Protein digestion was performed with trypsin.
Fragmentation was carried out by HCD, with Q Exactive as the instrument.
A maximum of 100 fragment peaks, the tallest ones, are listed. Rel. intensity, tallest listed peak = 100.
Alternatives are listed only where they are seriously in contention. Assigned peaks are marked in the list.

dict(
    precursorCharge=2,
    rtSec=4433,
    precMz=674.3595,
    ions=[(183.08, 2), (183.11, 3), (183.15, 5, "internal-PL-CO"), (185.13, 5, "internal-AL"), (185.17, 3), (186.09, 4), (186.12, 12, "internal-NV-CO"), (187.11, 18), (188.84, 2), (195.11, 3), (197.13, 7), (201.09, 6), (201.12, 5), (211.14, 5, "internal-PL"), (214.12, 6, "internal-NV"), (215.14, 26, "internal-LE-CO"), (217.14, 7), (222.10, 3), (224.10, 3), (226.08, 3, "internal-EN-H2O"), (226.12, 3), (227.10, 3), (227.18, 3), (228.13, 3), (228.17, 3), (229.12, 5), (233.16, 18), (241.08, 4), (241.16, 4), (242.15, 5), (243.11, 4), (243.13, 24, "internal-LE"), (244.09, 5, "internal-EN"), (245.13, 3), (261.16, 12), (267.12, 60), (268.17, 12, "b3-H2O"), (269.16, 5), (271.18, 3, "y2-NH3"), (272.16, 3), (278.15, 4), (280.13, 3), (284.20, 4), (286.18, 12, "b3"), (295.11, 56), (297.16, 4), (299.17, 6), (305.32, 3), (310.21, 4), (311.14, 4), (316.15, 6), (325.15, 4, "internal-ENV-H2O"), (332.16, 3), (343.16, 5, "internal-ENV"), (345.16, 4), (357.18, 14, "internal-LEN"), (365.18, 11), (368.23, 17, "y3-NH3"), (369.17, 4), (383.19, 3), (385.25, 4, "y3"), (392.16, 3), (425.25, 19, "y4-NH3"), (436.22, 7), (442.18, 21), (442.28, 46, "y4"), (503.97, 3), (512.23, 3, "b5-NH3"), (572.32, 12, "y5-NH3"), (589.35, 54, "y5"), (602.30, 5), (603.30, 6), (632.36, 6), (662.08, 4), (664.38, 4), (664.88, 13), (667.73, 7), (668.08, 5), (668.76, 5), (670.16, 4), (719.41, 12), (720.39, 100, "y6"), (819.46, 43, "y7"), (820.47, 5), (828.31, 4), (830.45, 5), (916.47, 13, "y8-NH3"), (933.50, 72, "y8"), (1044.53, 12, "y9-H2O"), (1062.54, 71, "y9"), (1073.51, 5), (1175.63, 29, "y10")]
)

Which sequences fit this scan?
TALENVMFGPLR
P(correct): 99%

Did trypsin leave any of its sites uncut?
No, none.

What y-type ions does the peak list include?
y3, y4, y5, y6, y7, y8, y9 and y10.